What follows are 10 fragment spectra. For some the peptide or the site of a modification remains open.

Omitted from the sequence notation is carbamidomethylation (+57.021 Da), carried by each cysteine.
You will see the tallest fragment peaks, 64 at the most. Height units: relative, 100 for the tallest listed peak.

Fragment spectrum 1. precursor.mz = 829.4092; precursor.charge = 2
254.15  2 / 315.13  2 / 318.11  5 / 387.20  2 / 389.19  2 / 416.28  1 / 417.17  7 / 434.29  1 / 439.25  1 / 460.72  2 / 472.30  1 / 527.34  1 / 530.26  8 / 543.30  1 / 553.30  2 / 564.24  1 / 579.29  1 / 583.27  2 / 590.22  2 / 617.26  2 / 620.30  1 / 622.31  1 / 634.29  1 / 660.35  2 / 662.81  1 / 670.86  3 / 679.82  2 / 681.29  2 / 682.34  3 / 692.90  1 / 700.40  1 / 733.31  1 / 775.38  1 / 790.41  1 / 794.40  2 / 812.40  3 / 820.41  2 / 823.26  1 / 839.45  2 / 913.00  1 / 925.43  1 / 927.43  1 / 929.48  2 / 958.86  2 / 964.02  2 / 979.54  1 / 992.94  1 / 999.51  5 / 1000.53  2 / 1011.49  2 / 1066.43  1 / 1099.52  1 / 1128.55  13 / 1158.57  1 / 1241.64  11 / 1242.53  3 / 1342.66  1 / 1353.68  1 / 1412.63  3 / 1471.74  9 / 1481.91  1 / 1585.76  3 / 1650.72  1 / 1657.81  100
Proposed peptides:
1. ADMVIEAVFEDLGVK with a sodium ion in place of a proton (+21.982 Da) (unlocalised): 90%
Protein: Trifunctional enzyme subunit alpha, mitochondrial (Hadha, Q8BMS1)
Peak assignments: y4 (416.28), y5 (553.30), y6 (682.34), y9 (999.51), y10 (1128.55), y11 (1241.64), y12(2+) (670.86), y13 (1471.74), b3 (318.11), b4 (417.17), b5 (530.26), b11 (1242.53), b13 (1412.63), a4 (389.19), precursor-H2O(2+) (820.41), precursor (1657.81)

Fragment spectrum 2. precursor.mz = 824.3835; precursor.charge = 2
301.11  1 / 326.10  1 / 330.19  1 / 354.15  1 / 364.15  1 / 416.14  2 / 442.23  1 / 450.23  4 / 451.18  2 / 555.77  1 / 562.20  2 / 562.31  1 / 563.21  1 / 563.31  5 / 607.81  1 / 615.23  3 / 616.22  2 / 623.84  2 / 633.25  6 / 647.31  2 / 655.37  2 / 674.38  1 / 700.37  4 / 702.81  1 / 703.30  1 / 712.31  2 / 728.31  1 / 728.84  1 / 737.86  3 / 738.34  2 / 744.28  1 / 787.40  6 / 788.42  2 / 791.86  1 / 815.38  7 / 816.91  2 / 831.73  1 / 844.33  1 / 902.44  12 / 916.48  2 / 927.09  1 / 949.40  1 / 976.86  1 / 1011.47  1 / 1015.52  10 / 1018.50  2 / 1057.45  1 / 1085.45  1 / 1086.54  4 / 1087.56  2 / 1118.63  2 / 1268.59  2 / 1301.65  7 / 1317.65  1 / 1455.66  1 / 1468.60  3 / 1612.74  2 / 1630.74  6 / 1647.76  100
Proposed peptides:
1. SSGDSQAIDSHISTSR: 99%
Calculated monoisotopic mass: 1646.7496 Da
Protein: SUN domain-containing protein 1 (Sun1, Q9D666)
Peptide ends: one end was not made by the enzyme
Peak assignments: y4 (450.23), y5 (563.31), y6 (700.37), y7 (787.40), y8 (902.44), y9 (1015.52), y10 (1086.54), y11(2+) (607.81), y12 (1301.65), b7 (633.25), b11 (1085.45), y14-NH3(2+) (728.84), b5-H2O (416.14), b7-H2O (615.23), b7-NH3 (616.22), b8-H2O (728.31), b9-NH3 (844.33), b15-H2O (1455.66), a11 (1057.45), precursor-H2O(2+) (815.38), precursor (1647.76)

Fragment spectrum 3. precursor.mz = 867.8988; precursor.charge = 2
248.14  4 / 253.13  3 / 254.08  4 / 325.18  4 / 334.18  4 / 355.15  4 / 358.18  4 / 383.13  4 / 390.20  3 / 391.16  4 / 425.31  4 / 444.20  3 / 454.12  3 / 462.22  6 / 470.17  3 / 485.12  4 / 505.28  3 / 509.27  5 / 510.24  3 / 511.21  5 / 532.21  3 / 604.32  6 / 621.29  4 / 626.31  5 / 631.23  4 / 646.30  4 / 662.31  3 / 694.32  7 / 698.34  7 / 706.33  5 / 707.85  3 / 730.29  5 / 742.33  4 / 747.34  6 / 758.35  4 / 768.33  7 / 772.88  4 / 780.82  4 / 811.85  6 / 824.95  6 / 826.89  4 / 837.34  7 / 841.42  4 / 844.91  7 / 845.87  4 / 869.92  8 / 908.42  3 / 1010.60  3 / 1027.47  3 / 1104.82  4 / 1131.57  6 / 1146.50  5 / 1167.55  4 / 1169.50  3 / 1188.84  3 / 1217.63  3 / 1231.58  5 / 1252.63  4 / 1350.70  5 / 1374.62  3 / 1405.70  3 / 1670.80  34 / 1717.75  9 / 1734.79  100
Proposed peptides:
1. LQDFASTIEVM[Oxidation]EEGK, carrying a sodium ion in place of a proton (+21.982 Da) at an undetermined site: 30%
Peak assignments: y4 (462.22), y13(2+) (747.34), b6 (662.31), b9 (1027.47), y4-H2O (444.20), y11-CH4SO (1167.55), precursor (1734.79)

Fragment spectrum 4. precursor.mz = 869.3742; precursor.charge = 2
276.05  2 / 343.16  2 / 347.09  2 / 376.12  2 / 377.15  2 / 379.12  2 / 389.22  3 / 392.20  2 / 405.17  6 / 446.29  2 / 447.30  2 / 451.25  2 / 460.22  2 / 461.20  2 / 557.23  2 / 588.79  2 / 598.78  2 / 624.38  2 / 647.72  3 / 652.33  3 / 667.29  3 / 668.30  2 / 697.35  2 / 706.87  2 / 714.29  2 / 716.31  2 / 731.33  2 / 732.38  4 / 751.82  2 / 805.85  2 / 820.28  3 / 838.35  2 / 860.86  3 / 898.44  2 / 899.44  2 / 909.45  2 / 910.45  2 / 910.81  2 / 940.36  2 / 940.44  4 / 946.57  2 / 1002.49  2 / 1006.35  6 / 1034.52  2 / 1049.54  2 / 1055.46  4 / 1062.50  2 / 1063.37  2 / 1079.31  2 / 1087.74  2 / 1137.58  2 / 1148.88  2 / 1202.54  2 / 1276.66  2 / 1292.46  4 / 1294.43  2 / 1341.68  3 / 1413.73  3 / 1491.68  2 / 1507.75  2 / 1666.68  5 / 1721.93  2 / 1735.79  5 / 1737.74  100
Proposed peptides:
1. AAFDMFDADGGGDISVK with a sodium ion in place of a proton (+21.982 Da) (unlocalised): 90%
Protein: Troponin C, skeletal muscle (Tnnc2, P20801)
Peak assignments: y4 (446.29), y8 (732.38), y10 (940.44), y11 (1055.46), y12 (1202.54), y13(2+) (667.29), y16 (1666.68), b4 (405.17), b9 (1006.35), b10 (1063.37), b13 (1292.46), precursor-NH3(2+) (860.86), precursor (1737.74)

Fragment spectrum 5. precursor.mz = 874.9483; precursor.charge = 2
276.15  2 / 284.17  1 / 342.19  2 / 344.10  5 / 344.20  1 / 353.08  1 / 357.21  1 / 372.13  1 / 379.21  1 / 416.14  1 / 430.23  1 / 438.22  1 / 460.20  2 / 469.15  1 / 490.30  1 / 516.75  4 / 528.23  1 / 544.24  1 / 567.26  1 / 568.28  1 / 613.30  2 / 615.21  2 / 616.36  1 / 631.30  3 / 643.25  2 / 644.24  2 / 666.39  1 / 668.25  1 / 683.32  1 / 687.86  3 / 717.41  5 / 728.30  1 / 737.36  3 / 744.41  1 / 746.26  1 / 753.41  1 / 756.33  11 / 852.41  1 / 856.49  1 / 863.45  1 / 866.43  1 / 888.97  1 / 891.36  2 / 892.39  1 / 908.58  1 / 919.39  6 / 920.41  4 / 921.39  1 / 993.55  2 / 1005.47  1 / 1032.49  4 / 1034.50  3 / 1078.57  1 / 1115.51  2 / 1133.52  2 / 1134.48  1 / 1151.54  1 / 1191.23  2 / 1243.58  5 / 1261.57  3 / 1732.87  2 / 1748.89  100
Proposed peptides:
1. M[Oxidation]NQAAE[Dehydrated]LYLTQIVEK: 70%
Peak assignments: y2 (276.15), y5 (616.36), y6 (717.41), y8 (993.55), y13(2+) (744.41), b6 (643.25), b7 (756.33), b8 (919.39), b9 (1032.49), b10 (1133.52), b11 (1261.57), y3-H2O (357.21), b3-H2O (372.13), b10-H2O (1115.51), b11-H2O (1243.58), precursor-NH3(2+) (866.43), precursor (1748.89)

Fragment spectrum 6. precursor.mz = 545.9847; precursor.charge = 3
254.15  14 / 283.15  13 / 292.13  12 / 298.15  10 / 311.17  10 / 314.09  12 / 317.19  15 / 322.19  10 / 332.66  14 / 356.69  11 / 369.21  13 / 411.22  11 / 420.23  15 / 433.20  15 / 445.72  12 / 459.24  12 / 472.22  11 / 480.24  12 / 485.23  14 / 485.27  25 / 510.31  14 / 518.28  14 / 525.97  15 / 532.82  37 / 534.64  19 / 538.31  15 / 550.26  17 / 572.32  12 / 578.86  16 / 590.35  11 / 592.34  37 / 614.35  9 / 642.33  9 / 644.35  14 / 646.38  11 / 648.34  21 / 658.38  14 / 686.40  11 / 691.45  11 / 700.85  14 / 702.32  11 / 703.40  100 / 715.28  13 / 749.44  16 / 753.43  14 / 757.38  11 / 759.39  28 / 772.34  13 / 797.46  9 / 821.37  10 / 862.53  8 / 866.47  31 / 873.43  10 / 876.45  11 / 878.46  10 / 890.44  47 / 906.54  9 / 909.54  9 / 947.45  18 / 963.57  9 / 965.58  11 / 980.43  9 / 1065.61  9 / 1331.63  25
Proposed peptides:
1. ALHHITTLLRPGGHL: 90%
Calculated monoisotopic mass: 1634.9369 Da
Protein: Phenylethanolamine N-methyltransferase (Pnmt, P40935)
Peptide ends: one end was not made by the enzyme
Peak assignments: y7 (749.44), y8 (862.53), y9 (963.57), y10(2+) (532.82), b3 (322.19), b4 (459.24), b5 (572.32), b10(2+) (578.86)

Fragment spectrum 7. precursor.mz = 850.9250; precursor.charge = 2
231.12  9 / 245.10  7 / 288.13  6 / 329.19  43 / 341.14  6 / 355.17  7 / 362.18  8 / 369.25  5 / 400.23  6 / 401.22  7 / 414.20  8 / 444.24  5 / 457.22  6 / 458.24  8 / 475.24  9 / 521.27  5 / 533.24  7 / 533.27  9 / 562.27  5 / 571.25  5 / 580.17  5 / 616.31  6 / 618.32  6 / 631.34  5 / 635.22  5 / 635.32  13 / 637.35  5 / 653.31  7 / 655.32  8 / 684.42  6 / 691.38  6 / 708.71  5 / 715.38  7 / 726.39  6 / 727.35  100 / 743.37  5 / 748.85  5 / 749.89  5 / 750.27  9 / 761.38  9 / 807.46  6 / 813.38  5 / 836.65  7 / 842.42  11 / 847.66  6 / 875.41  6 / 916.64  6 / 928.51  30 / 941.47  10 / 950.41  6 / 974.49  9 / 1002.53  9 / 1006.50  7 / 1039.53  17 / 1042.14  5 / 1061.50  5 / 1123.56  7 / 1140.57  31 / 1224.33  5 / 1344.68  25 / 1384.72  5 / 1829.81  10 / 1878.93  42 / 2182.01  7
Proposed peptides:
1. DAGIGFTVNVPWN[Deamidated]GPR: 80%
Peak assignments: y6 (727.35), y9 (1039.53), y10 (1140.57), y12 (1344.68), b5 (414.20), b8 (761.38), b9 (875.41), b10 (974.49), y10-NH3 (1123.56), y11-H2O(2+) (635.32), b8-H2O (743.37), precursor-NH3(2+) (842.42)

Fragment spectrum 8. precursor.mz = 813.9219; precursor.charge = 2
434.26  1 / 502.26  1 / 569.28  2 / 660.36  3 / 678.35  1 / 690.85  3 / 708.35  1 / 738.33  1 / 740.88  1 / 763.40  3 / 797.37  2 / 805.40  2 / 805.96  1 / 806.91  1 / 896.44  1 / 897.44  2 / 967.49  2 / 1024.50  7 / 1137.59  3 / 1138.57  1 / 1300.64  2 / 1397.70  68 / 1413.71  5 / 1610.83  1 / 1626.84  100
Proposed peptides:
1. TKPYIQVDIGGGQTK, carrying a sodium ion in place of a proton (+21.982 Da) at an undetermined site: 90%
Protein: Endoplasmic reticulum chaperone BiP (Hspa5, P20029)
Peak assignments: y7 (660.36), y8 (797.37), y9 (896.44), y10 (1024.50), y12 (1300.64), y13 (1397.70), y14(2+) (763.40), b8 (967.49), b10 (1137.59), y13-NH3(2+) (690.85), precursor (1626.84), y9 iso1 (897.44)

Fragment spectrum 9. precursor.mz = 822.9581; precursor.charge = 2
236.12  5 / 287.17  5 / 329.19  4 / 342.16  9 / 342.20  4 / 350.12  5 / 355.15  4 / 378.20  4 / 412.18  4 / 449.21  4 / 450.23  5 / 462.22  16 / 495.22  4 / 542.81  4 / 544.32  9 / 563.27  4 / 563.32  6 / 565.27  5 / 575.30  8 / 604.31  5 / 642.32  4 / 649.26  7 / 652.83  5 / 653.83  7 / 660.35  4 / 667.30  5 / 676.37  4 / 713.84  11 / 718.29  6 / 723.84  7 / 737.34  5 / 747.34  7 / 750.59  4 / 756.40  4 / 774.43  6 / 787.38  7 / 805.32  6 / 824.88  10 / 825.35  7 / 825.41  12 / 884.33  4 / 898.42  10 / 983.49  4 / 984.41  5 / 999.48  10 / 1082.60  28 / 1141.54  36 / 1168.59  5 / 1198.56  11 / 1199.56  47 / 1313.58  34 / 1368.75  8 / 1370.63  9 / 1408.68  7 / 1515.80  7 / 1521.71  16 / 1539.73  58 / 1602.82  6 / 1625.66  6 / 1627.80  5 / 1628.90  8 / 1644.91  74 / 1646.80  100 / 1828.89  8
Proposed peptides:
1. LYTGKPNLVN[Deamidated]GLQAR: 25%
Peak assignments: y5 (544.32), y10 (1082.60), y13 (1368.75), b3 (378.20), b5 (563.32), y6-NH3 (642.32), y13-NH3(2+) (676.37), b7-H2O (756.40), precursor (1644.91)

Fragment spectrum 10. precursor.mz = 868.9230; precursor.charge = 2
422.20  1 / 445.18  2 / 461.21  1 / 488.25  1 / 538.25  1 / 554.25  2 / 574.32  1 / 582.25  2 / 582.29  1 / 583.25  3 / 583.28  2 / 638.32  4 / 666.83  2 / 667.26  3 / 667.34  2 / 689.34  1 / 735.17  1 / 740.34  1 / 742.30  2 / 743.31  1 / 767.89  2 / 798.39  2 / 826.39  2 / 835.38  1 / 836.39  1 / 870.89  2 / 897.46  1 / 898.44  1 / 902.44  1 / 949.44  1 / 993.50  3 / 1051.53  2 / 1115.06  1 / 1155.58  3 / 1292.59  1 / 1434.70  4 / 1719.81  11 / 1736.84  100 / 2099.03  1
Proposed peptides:
1. MAQNHPGVNVDELGQK: 90%
Calculated monoisotopic mass: 1735.8312 Da
Protein: Mucin-2 (Muc5b, E9Q5I3)
Peptide ends: one end was not made by the enzyme
Peak assignments: y5 (574.32), y6 (689.34), y8 (902.44), y11 (1155.58), y14(2+) (767.89), b4 (445.18), b5 (582.25), b8 (835.38), b9 (949.44), b12 (1292.59), y12-NH3(2+) (638.32), a5 (554.25), precursor (1736.84)

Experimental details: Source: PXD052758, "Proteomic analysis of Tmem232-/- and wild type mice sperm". In terms of species, the sample is from Mus musculus. Digestion protease: trypsin. For these measurements the instrument was timsTOF Pro. Peaks come from MaxQuant's processed lists, in which most multiply charged fragments are given as 1+.